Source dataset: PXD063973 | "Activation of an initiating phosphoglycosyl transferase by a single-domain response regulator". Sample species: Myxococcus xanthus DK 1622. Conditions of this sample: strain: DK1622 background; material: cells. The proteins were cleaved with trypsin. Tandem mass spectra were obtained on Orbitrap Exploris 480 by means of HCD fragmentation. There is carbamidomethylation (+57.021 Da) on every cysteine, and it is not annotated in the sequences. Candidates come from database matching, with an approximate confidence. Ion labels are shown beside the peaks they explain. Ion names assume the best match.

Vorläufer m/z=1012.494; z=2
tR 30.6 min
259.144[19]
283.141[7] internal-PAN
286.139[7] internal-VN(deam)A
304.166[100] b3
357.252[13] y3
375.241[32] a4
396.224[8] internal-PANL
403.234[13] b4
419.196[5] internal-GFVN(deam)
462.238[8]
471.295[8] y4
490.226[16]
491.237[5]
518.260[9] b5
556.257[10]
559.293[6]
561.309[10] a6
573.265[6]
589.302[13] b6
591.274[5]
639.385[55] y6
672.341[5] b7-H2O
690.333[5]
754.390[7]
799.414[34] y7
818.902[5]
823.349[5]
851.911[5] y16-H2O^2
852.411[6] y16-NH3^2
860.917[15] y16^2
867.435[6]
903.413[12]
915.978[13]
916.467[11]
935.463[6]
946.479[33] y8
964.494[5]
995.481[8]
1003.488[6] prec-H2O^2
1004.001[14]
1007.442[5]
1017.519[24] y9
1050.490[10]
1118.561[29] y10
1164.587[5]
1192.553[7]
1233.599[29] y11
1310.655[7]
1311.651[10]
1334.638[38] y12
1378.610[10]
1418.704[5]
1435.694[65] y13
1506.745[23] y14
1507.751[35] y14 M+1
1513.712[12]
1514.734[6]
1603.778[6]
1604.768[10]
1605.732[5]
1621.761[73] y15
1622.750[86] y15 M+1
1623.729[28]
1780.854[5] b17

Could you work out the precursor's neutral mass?
A neutral mass of 2022.973 Da follows from (m/z − 1.00728) × 2.

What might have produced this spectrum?
VGFVN(deam)ATTDTAFCPANLPK - confident

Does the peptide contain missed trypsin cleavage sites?
Count: 0.

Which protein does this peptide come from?
Uncharacterized protein (MXAN_4860, Q1D2V4), residues 215 to 233.

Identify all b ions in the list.
b3, b4, b5, b6 and b17.